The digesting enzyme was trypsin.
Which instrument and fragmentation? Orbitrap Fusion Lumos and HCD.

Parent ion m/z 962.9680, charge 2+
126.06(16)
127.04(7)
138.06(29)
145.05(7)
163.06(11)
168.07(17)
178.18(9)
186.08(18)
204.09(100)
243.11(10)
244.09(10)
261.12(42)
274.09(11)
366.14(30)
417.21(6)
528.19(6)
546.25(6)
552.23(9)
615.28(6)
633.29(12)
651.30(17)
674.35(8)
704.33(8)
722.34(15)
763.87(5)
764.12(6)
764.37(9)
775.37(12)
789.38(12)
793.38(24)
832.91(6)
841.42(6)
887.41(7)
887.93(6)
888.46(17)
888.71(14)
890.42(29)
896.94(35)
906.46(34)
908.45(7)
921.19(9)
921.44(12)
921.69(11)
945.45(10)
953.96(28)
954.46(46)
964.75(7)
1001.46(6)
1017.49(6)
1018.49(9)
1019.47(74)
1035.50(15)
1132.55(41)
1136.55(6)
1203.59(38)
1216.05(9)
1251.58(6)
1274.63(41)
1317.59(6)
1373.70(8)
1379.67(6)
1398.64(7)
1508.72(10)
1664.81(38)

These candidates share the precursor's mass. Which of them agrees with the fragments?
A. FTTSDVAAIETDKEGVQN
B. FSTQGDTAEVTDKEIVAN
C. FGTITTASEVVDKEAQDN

A, i.e. FTTSDVAAIETDKEGVQN.

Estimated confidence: confident
Fragment annotation: y9 (1019.47) | p-NH3^2+ (954.46) | y2 (261.12) | y12 (1274.63) | y10 (1132.55) | y11 (1203.59) | b16 (1664.81) | b17^2+ (896.94) | b9 (906.46) | y8 (890.42) | p-H2O^2+ (953.96) | b8 (793.38) | b6 (651.30) | b9-H2O (888.46) | b10 (1035.50) | b7 (722.34) | y7 (789.38) | b8-H2O (775.37) | b6-H2O (633.29) | y2-NH3 (244.09) | b14 (1508.72) | y2-H2O (243.11) | b5 (552.23) | y13 (1373.70) | y6 (674.35) | b7-H2O (704.33) | b16^2+ (832.91) | b10-H2O (1017.49) | b11 (1136.55) | y5 (546.25) | y9-H2O (1001.46) | b17-H2O^2+ (887.93) | b13 (1379.67) | y4 (417.21) | b12 (1251.58)